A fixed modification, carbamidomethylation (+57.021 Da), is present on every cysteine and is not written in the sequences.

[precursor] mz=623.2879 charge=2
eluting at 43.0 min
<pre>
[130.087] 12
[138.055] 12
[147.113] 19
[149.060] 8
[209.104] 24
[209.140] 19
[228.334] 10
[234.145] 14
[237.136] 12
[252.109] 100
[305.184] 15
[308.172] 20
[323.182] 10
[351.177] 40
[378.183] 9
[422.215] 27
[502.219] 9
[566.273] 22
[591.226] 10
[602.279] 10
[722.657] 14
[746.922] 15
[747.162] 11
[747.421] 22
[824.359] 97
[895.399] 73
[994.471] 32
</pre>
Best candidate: [+43.0058]-AHVAPCFDASK, 0.90
Mods: carbamylation on the N-terminus | Chemical formula: C53H80N16O17S | Theoretical neutral mass: 1244.5608 Da | Explained intensity: 78% | Cleavages seen: 7 of 10 | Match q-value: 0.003 | Organism: Mus musculus | Order not fixed by the main ion series: P5-D8
Annotation:
<pre>
[130.087] 12 y1-NH3
[138.055] 12 ?
[147.113] 19 y1
[149.060] 8 ?
[209.104] 24 ?
[209.140] 19 internal-HV-CO
[228.334] 10 ?
[234.145] 14 y2
[237.136] 12 internal-HV
[252.109] 100 b2
[305.184] 15 y3
[308.172] 20 internal-HVA
[323.182] 10 a3
[351.177] 40 b3
[378.183] 9 ?
[422.215] 27 b4
[502.219] 9 ?
[566.273] 22 y10 2+
[591.226] 10 internal-PCFDA
[602.279] 10 ?
[722.657] 14 ?
[746.922] 15 ?
[747.162] 11 ?
[747.421] 22 ?
[824.359] 97 y7
[895.399] 73 y8
[994.471] 32 y9
</pre>

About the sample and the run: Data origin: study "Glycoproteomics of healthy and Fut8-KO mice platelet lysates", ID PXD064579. Sample species: Mus musculus. The study checks by N-glycoproteomics whether knocking out Fut8, the enzyme that adds core fucose, removes core fucosylation from mouse platelet proteins. Platelet lysates from healthy wild-type mice (n = 3) and Fut8 knockout mice (n = 3) were compared. The sample: material: platelet lysate; extract: HILIC glycopeptide enrichment of tryptic peptides. The sample was digested using trypsin. The peptide ions were fragmented by HCD; the mass spectrometer was Orbitrap Exploris 480.